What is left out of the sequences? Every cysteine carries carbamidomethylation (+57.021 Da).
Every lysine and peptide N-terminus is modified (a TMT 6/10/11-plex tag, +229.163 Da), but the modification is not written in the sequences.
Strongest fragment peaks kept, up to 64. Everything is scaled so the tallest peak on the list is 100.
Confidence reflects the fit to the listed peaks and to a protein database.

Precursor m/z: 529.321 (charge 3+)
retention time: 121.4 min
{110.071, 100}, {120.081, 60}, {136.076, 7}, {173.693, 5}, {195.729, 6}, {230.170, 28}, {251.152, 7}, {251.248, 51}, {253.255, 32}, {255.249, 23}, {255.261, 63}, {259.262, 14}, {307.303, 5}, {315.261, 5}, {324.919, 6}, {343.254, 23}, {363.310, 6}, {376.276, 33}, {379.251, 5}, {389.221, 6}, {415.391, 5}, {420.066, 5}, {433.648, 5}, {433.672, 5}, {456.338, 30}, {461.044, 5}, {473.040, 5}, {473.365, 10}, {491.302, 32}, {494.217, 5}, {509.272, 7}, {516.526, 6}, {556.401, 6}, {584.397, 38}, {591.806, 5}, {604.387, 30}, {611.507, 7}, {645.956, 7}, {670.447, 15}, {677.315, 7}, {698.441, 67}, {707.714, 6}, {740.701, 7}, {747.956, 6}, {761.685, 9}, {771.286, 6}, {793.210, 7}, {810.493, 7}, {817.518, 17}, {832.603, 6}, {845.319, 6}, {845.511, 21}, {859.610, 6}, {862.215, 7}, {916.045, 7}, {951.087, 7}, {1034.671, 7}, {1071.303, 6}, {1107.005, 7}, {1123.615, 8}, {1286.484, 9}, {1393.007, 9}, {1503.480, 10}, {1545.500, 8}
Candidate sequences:
- LLQNFHIDK 99%
Molecular formula: C68[13C]8H122N16[15N]2O18
Matched intensity: 52%
Bonds covered: 8 of 8
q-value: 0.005
Protein: Tyrosine-protein kinase shark (MGAL_10B045549, A0A8B6FTS3)
Position in protein: 25-33
Taxon: Mytilus galloprovincialis
Ion assignments: {"110.071": "H immonium", "120.081": "F immonium", "230.170": "tag ion", "251.152": "int. HI", "315.261": "a1+", "343.254": "b1+", "376.276": "y1+", "456.338": "b2+", "491.302": "y2+", "556.401": "a3+", "584.397": "b3+", "604.387": "y3+", "670.447": "a4+", "698.441": "b4+", "817.518": "a5+", "845.511": "b5+"}

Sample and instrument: Sample organism: Mytilus galloprovincialis. Recorded for this sample: run type: fraction series; material: hemocytes; tmt mix: 5 control and 5 Vibrio splendidus infected pools; fraction: high pH fraction 7. Digestion enzyme: trypsin. Which instrument? LTQ Orbitrap Elite.